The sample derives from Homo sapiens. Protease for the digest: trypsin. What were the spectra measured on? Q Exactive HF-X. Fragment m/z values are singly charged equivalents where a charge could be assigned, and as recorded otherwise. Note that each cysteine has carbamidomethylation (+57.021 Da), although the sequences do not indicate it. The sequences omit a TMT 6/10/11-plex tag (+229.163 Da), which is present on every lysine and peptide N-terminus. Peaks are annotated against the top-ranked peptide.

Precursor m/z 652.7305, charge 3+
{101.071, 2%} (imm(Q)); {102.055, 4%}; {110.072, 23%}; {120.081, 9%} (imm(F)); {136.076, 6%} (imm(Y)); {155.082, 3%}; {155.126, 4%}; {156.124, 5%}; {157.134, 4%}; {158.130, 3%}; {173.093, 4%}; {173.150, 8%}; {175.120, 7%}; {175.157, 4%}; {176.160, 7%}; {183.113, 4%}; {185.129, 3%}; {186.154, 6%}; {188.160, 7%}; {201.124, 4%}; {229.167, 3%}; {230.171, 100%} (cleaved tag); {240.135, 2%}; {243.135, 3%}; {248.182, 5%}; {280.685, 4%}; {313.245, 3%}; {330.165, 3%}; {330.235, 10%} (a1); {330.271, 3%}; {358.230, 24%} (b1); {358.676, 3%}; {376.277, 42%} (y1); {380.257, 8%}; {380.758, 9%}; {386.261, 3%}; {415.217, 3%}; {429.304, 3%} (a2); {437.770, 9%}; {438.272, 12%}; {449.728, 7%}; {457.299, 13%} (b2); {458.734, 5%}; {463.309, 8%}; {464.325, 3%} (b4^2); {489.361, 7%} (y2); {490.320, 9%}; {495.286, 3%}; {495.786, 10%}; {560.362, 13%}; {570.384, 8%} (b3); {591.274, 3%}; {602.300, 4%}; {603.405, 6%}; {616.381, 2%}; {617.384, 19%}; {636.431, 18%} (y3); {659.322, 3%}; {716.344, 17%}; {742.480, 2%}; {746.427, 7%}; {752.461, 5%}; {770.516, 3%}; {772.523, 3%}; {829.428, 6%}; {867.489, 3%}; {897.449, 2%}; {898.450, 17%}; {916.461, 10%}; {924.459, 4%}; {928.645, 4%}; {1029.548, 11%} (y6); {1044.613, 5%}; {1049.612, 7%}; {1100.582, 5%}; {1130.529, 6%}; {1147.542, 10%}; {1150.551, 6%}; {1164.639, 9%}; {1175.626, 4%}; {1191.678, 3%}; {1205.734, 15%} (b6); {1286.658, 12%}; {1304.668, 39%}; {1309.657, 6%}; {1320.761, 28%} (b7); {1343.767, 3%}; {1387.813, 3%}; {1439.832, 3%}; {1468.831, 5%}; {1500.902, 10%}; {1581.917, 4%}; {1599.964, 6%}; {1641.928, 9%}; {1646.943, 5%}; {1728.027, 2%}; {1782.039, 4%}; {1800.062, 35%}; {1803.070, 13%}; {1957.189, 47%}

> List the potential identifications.
QVLKYDDFLK 0.99